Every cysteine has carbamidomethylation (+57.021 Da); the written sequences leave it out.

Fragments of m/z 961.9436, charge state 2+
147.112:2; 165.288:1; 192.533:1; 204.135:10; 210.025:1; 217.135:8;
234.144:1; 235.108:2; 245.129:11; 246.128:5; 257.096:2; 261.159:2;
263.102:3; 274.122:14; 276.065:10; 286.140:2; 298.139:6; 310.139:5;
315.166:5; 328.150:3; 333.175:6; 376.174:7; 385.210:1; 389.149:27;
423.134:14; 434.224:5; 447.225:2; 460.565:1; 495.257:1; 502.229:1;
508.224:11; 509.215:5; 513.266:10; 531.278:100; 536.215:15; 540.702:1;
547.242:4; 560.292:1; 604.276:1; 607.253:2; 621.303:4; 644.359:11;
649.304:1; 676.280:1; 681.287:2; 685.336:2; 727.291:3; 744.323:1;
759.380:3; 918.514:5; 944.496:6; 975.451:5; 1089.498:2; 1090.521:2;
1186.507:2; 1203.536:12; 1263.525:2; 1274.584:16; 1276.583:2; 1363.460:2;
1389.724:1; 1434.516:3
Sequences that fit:
1) LCDFIANNTDDIPTEGK - 99%
PTMs: only the fixed ones
Molecular formula: C81H127N21O31S
Monoisotopic mass: 1921.8728 Da
Matched intensity: 77%
Protein's organism: Nematostella vectensis
Precursor neutral mass: 1921.873 Da
Order not fixed by the main ion series: L1-C2, T9-D10
Ions assigned: y1+ at 147.112, y2+ at 204.135, internal DF-CO at 235.108, a2+ at 246.128, internal FI at 261.159, internal DF at 263.102, b2+ at 274.122, internal CD at 276.065, internal PTE-H2O at 310.139, y3-H2O+ at 315.166, internal PTE at 328.150, y3+ at 333.175, b3+ at 389.149, internal CDF at 423.134, y4+ at 434.224, internal DFIA at 447.225, a4+ at 508.224, y5-H2O+ at 513.266, y5+ at 531.278, b4+ at 536.215, a5+ at 621.303, y6+ at 644.359, b5+ at 649.304, y13-H2O++ at 685.336, y7+ at 759.380, y9+ at 975.451, y10+ at 1089.498, y11-NH3+ at 1186.507, y11+ at 1203.536, y12+ at 1274.584

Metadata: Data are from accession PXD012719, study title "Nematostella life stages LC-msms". Taxon: Nematostella vectensis. Cleaved with trypsin. Data acquired on Q Exactive. Fragment peaks have been charge-reduced to 1+ wherever their charge could be determined.